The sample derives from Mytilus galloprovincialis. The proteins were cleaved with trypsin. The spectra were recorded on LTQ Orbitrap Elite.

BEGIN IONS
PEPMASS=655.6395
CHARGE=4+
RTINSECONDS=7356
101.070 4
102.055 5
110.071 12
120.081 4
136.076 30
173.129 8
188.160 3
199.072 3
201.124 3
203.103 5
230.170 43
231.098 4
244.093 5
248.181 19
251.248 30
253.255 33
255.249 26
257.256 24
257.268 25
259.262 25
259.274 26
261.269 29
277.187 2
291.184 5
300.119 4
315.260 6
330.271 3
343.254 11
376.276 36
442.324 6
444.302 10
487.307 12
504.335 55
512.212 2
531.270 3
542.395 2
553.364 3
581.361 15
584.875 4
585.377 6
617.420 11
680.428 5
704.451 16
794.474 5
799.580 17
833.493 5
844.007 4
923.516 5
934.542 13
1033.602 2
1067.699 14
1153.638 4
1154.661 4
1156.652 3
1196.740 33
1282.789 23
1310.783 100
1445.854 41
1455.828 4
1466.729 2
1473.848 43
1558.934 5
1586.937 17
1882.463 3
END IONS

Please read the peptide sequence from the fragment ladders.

Precursor m/z 655.6395 at 4+ works out to 2618.529 Da neutral mass.

y-ion series, C-terminus onward, starting at 19.018 (water plus a proton):
y1 376.276: +357.258 = K(+229.16)
y2 504.335: +128.059 = Q
y3 617.420: +113.085 = L/I
y4 704.451: +87.031 = S
y5 833.493: +129.042 = E
y6 934.542: +101.049 = T
y7 1033.602: +99.060 = V
Final y -> MH+: 1585.93 = residues not identified by this step

The b series is read from the N-terminus and starts from a proton (1.007):
b1 343.254: +342.247 = L/I with the terminal +229.16
b2 442.324: +99.070 = V
b3 799.580: +357.256 = K(+229.16)
b(n) 1067.699: +268.119 = possibly H + M (order not shown)
b(n) 1196.740: +129.041 = E
b(n) 1310.783: +114.043 = N
b(n) 1473.848: +163.065 = Y
b(n) 1586.937: +113.089 = L/I

The steps fix (tmt)-LVK(tmt)<gap 268.119>ENYLVTESLQK(tmt), where a mass stands for residues that they leave open. Any L could be I.

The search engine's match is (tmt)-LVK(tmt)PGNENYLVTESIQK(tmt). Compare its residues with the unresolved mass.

PGN accounts for the 268.119 gap (calc. 268.117).
Whole peptide: calculated 2618.525 Da, measured 2618.529.

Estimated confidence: secure
Peak labels:
ion	m/z
Imm-Q	101.07
Imm-E	102.06
Imm-Y	136.08
internal-VT-CO	173.13
internal-VT	201.12
internal-TE-CO	203.10
intact tag	230.17
internal-TE	231.10
internal-NE	244.09
a1	315.26
b1	343.25
y1	376.28
b2	442.32
y2-NH3	487.31
y2	504.34
internal-PGNEN	512.21
y3	617.42
y4	704.45
b3	799.58
y5	833.49
y6	934.54
y7	1033.60
b6	1067.70
b7	1196.74
a8	1282.79
b8	1310.78
a9	1445.85
b9-H2O	1455.83
b9	1473.85
a10	1558.93
b10	1586.94